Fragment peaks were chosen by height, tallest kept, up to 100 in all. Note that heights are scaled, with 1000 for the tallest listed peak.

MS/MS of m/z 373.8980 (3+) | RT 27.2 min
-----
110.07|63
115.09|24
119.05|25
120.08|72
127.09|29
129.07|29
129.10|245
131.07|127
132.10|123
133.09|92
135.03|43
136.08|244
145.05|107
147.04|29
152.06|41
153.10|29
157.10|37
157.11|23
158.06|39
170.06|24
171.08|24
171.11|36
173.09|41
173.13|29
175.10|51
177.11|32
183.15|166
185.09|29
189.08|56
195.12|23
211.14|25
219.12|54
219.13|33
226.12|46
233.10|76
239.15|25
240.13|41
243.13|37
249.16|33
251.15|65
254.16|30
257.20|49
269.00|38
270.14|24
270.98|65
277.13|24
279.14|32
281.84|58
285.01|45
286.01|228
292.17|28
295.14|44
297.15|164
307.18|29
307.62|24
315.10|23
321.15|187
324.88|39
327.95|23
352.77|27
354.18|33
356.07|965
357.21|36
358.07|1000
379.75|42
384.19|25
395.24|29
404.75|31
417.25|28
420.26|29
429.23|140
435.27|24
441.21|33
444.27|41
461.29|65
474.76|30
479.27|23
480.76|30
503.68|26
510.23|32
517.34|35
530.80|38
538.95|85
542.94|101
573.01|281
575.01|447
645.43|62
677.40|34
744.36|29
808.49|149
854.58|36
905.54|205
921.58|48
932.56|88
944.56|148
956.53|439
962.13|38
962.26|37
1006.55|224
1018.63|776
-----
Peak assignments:
* 132.10 = y1 +L
* 195.12 = y3++ +KE
* 517.34 = y4 +K
* 645.43 = y5 +K
* 808.49 = y6 +Y
* 404.75 = y6++
* 921.58 = y7 +L
* 461.29 = y7++
* 1018.63 = y8 +P
* 243.13 = y2-H2O
* 171.11 = a2
* 136.08 = Imm-Y
Assignment: TPLYKKKEL - 0.99
Formula: C53H90N12O14 | Calculated monoisotopic mass: 1118.6699 Da | Precursor error: +2.0 ppm | Explained intensity: 17% | Protein match: Fibrillin-1 (FBN1, P35555) | Position in protein: 2834-2842 | Species: Homo sapiens | Measured neutral mass: 1118.672 Da

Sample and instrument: The sample was taken from Homo sapiens. Data were acquired on peptides that had not been treated with a protease. Source instrument: Orbitrap Ascend.